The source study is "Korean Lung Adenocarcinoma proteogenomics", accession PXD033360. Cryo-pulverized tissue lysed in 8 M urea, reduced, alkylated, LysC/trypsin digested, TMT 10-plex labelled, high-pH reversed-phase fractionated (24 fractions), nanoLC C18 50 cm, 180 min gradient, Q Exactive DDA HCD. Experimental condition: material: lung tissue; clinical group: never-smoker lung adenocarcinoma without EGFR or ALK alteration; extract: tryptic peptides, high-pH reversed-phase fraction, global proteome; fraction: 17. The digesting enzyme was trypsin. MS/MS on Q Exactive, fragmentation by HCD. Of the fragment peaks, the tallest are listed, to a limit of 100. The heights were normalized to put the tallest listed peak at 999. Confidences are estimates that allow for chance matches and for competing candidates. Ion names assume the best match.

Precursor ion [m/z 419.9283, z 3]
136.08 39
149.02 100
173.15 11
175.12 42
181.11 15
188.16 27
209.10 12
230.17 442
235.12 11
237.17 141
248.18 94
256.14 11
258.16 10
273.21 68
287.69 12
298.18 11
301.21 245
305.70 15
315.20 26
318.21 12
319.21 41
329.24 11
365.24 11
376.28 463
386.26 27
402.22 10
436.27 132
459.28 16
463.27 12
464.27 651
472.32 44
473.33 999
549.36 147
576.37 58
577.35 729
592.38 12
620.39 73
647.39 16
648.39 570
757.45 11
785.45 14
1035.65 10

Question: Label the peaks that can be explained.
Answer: {"376.28": "y1 +K[TMT6plex]", "473.33": "y2 +P", "237.17": "y2(2+)", "305.70": "y3(2+) +H", "301.21": "b1 +[TMT6plex]-A", "464.27": "b2 +Y", "577.35": "b3 +I", "648.39": "b4 +A", "785.45": "b5 +H", "592.38": "y3-H2O", "273.21": "a1", "436.27": "a2", "549.36": "a3", "620.39": "a4", "757.45": "a5", "181.11": "int. AH-CO", "209.10": "int. AH", "235.12": "int. HP", "136.08": "Imm-Y", "230.17": "cleaved tag"}

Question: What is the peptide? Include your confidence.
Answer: [TMT6plex]-AYIAHPK[TMT6plex] [0.99]

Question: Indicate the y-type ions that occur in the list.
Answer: y1, y2 and y3.

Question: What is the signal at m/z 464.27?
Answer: m/z: 464.27 | Ion: b2 | Description: the first 2 residues (AY), charge 1+

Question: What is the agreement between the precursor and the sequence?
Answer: That is an error of -1.3 ppm, since the calculated m/z is 419.9288.